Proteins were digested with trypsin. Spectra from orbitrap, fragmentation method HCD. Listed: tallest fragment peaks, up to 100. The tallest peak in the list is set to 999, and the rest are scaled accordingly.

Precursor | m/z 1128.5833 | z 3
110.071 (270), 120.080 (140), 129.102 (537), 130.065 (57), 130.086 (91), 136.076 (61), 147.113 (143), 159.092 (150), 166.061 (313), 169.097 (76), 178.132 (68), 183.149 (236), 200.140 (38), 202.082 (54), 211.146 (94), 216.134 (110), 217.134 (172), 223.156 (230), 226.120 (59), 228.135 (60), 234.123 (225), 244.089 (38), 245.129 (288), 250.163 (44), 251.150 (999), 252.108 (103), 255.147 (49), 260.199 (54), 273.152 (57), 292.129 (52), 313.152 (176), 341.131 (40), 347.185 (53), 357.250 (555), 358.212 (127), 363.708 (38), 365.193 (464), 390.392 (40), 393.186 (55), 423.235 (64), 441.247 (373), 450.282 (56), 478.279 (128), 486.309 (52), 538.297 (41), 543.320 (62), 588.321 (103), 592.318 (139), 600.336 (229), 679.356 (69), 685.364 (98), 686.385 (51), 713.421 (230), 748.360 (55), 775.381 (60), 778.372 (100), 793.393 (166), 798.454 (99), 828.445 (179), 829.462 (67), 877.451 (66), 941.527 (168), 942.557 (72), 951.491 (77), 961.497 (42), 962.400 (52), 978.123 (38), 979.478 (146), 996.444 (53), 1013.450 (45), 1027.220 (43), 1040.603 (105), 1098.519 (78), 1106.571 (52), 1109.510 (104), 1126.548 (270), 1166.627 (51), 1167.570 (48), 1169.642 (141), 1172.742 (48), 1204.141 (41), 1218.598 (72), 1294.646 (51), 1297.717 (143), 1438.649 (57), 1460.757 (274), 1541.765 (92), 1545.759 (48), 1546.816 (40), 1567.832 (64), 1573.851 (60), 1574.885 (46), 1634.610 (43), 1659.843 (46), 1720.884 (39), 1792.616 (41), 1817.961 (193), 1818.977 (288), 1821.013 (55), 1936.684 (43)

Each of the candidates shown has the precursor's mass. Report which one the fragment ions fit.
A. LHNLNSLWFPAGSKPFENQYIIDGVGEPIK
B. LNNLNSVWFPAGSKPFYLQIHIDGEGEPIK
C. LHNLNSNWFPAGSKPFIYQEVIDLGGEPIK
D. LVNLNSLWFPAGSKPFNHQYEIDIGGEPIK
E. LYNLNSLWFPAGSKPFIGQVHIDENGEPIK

Option C: LHNLNSNWFPAGSKPFIYQEVIDLGGEPIK.

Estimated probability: 99%
Fragment ions: y1 = 147.11; y2 = 260.20; y3 = 357.25; y5 = 543.32; y6 = 600.34; y7 = 713.42; y8 = 828.45; y9 = 941.53; y10 = 1040.60; y11 = 1169.64; y12 = 1297.72; y13 = 1460.76; y14 = 1573.85; y16 = 1817.96; b2 = 251.15; b3 = 365.19; b4 = 478.28; b5 = 592.32; b6 = 679.36; b7 = 793.39; b8 = 979.48; b9 = 1126.55; b11 = 1294.65; y1-H2O = 129.10; y1-NH3 = 130.09; b3-H2O = 347.19; b7-H2O = 775.38; b9-NH3 = 1109.51; a2 = 223.16; a4 = 450.28; int PA = 169.10; int PI-CO = 183.15; int NL-CO = 200.14; int NS = 202.08; int PI = 211.15; int SK = 216.13; int FP-CO = 217.13; int PAG = 226.12; int NL = 228.14; int FP = 245.13; int HN = 252.11; int YQ = 292.13; int PAGS = 313.15; int PFI = 358.21; int PAGSK = 441.25; int KPFI = 486.31; int PAGSKP = 538.30; imm. H = 110.07; imm. F = 120.08; imm. Y = 136.08; imm. W = 159.09; y16 iso1 = 1818.98